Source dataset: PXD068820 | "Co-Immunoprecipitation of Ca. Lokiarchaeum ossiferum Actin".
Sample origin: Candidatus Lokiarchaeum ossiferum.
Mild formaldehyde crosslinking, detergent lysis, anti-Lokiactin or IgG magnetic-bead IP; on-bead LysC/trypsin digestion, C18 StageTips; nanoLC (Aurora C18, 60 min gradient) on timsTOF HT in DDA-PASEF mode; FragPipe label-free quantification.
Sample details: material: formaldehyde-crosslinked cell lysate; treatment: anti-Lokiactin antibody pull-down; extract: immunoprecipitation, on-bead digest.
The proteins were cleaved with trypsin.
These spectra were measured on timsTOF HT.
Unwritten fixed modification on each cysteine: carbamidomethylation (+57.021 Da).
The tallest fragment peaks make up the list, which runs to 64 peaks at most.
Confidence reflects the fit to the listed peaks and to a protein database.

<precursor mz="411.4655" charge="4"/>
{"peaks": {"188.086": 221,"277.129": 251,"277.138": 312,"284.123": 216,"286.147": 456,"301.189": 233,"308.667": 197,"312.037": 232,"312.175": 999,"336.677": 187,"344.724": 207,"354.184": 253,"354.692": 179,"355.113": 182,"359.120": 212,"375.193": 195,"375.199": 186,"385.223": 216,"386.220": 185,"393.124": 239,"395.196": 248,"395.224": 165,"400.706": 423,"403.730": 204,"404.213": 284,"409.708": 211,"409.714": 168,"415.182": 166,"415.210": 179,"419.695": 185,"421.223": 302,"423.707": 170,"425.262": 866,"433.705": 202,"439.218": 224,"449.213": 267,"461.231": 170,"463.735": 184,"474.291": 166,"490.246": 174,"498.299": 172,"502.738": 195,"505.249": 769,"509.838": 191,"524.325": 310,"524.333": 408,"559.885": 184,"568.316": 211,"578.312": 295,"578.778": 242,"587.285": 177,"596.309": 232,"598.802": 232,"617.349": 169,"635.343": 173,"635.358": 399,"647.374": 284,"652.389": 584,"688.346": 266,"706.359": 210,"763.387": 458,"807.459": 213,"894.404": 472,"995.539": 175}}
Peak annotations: y2 +HR at 312.175; y3 +I at 425.262; y4 +V at 524.333; y5 +Q at 652.389; y7^2+ +GP at 403.730; b2 +RE at 286.147; b3 +Y at 449.213; b5 +KE at 706.359; b7 +MG at 894.404; b12^3+ at 490.246; y5-NH3 at 635.358; y7-NH3^2+ at 395.224; b5-H2O at 688.346; a3 at 421.223
Best candidate: REYKEMGPQVIHR, 99%
PTMs: none | Formula: C71H115N23O20S | Bond coverage: 10 of 12 | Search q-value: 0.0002